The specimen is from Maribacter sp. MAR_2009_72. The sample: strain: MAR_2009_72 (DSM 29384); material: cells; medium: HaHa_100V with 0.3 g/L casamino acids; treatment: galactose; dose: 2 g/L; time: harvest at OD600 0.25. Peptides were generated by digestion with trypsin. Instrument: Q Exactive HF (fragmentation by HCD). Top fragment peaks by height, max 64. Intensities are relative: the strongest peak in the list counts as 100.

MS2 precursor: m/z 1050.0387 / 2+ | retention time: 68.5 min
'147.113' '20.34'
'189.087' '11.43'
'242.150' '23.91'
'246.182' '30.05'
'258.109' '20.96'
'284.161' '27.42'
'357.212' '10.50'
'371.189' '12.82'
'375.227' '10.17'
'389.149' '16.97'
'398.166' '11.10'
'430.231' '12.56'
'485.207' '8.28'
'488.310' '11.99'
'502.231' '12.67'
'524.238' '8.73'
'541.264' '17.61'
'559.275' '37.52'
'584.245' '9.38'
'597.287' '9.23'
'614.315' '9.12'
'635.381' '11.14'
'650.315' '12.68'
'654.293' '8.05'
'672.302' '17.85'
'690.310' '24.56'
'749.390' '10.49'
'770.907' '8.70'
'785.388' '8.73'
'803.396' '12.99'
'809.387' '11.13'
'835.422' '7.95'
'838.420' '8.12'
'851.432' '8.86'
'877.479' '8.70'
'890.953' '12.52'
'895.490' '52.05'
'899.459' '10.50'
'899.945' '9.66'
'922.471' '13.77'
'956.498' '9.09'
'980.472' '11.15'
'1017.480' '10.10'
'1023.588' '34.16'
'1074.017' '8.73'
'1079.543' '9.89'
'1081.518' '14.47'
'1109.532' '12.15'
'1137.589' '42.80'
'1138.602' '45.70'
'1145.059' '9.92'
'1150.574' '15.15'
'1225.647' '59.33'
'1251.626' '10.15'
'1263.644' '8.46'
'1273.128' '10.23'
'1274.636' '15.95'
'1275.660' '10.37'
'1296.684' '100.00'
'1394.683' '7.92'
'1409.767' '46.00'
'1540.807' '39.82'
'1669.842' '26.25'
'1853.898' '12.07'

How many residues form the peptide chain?
The peptide has 18 residues.

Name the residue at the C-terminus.
Lysine, K.

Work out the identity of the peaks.
  147.113 y1 +K
  246.182 y2 +V
  375.227 y3 +E
  488.310 y4 +L
  635.381 y5 +F
  895.490 y7 +PY
  1023.588 y8 +K
  1225.647 y10 +SD
  1296.684 y11 +A
  1409.767 y12 +I
  1540.807 y13 +M
  770.907 y13^2
  1669.842 y14 +E
  835.422 y14^2
  899.459 y15^2 +Q
  189.087 b2 +ST
  430.231 b4 +IQ
  559.275 b5 +E
  690.310 b6 +M
  803.396 b7 +I
  1853.898 b16
  357.212 y3-H2O
  877.479 y7-H2O
  890.953 y15-NH3^2
  284.161 b3-H2O
  541.264 b5-H2O
  672.302 b6-H2O
  785.388 b7-H2O
  242.150 internal IQ
  258.109 internal QE
  389.149 internal QEM
  502.231 internal IQEM
  650.315 internal PYFLE
  749.390 internal PYFLEV

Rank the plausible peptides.
1. STIQEMIASDKPYFLEVK | 0.99

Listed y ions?
y1, y2, y3, y4, y5, y7, y8, y10, y11, y12, y13, y14 and y15.

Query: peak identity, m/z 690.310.
That peak, m/z 690.310, is b6: the first 6 residues (STIQEM), charge 1+.

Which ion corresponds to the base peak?
The peak at m/z 1296.684 belongs to y11, i.e. the last 11 residues (ASDKPYFLEVK), charge 1+.

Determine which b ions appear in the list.
b2, b4, b5, b6, b7 and b16.